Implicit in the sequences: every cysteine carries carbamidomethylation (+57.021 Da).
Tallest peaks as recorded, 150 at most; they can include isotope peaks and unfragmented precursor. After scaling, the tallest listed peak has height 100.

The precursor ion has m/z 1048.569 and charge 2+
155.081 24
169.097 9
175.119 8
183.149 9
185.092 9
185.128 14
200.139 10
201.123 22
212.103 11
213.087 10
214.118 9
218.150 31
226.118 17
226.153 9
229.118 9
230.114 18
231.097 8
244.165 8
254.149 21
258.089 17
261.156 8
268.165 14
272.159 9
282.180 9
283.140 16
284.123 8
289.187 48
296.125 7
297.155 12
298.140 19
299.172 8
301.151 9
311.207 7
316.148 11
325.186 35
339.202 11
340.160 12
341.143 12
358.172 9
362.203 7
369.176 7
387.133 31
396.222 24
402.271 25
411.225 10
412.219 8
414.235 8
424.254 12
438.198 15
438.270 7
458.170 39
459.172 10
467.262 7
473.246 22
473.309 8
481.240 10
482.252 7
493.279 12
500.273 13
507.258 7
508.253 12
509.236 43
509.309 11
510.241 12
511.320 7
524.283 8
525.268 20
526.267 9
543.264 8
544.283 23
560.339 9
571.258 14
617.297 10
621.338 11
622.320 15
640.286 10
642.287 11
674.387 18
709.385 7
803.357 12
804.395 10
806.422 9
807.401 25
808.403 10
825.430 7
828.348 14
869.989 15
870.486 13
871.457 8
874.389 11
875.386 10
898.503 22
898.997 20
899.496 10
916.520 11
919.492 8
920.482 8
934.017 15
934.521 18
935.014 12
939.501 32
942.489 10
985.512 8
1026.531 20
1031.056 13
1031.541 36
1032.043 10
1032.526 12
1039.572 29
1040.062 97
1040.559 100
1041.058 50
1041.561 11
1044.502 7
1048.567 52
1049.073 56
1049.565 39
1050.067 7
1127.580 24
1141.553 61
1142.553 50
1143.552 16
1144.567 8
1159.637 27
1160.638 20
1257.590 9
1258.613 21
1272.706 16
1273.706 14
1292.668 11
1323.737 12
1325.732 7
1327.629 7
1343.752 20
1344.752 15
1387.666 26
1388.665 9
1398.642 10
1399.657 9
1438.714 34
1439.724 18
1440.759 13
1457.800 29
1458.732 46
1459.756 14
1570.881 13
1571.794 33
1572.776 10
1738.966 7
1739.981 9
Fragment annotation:
mz,ion
218.150,y2
289.187,y3
402.271,y4
473.309,y5
560.339,y6
674.387,y7
1031.541,y10
1159.637,y11
1272.706,y12
1343.752,y13
1457.800,y14
1570.881,y15
1738.966,y17
869.989,y17²⁺
898.503,y18²⁺
934.017,y19²⁺
230.114,b2
301.151,b3
358.172,b4
200.139,y2-H2O
201.123,y2-NH3
272.159,y3-NH3
1325.732,y13-H2O
1440.759,y14-NH3
212.103,b2-H2O
213.087,b2-NH3
283.140,b3-H2O
284.123,b3-NH3
340.160,b4-H2O
341.143,b4-NH3
438.198,b5-NH3
508.253,b6-H2O
509.236,b6-NH3
621.338,b7-H2O
622.320,b7-NH3
806.422,b9-H2O
807.401,b9-NH3
919.492,b10-H2O
920.482,b10-NH3
1039.572,precursor-H2O²⁺
1040.062,precursor-NH3²⁺
1048.567,precursor²⁺
155.081,int(GP)
169.097,int(PA)
185.128,int(AL)
226.118,int(AGP)
282.180,int(PAL)
297.155,int(AGPA)
299.172,int(ALN)
339.202,int(GPAL)
396.222,int(PALN)
467.262,int(PALNA)
510.241,b6-NH3 M+1
808.403,b9-NH3 M+1
870.486,y17²⁺ M+1
898.997,y18²⁺ M+1
899.496,y18²⁺ M+2
934.521,y19²⁺ M+1
935.014,y19²⁺ M+2
1040.559,precursor-NH3²⁺ M+1
1041.058,precursor-NH3²⁺ M+2
1041.561,precursor-NH3²⁺ M+3
1049.073,precursor²⁺ M+1
1049.565,precursor²⁺ M+2
1050.067,precursor²⁺ M+3
1160.638,y11 M+1
1273.706,y12 M+1
1344.752,y13 M+1
1739.981,y17 M+1
First choice: QTAGPALNALKDEINSALAAK
Posterior probability: 0.99
Not ruled out: none in contention
Monoisotopic mass: 2095.1273 Da; Intensity explained: 54%; Backbone bonds with an ion: 15 of 20; Protein's organism: Ruegeria pomeroyi; Neutral mass: 2095.123 Da
Probably co-isolated: AAALSILAEMTSPQAVAPNRS (2+, m/z 1049.55): b3 214.118, b5 414.235, y4 473.246, y5 544.283, y9 939.501, y10 1026.531, y11 1127.580, y12 1258.613, y13 1387.666, y15 1571.794

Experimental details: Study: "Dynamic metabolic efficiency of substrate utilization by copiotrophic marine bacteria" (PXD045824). The study covers Alteromonas macleodii and Ruegeria pomeroyi DSS-3. Sample conditions: strain: DSS-3; material: cells; medium: glucose + acetate. The protease here was trypsin. The instrument in this experiment was Orbitrap Fusion.